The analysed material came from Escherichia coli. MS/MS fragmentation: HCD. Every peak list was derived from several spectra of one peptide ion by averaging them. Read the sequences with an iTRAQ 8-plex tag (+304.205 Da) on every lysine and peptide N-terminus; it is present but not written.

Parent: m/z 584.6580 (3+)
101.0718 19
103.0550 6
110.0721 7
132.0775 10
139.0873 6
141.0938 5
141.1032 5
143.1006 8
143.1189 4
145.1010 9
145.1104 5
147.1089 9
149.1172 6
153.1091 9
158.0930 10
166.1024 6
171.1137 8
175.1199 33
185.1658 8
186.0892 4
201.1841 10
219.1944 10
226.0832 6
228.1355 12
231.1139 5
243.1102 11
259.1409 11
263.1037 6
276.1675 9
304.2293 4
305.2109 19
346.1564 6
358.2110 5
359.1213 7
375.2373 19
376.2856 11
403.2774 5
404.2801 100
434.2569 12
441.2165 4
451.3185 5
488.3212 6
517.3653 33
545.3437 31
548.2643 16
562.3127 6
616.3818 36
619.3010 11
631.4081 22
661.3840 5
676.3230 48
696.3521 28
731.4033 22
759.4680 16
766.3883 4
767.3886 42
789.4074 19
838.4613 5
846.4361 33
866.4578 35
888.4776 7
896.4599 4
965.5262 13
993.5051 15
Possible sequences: {"VLNQFDDAGIVTR": 0.99}
Matched intensity: 54%
Bonds covered: 12 of 12
Species: Escherichia coli
Residues the ladder does not order: none
Peak labels:
ion	m/z
imm Q	101.0718
GI-CO internal	143.1189
y1-NH3	158.0930
GI internal	171.1137
y1	175.1199
LN internal	228.1355
NQ internal	243.1102
y2-NH3	259.1409
FD internal	263.1037
y2	276.1675
intact tag	305.2109
y3-NH3	358.2110
DDAG internal	359.1213
y3	375.2373
a1	376.2856
b1	404.2801
y4	488.3212
b2	517.3653
y5	545.3437
y6	616.3818
b3	631.4081
y7	731.4033
b4	759.4680
y8	846.4361
y9	993.5051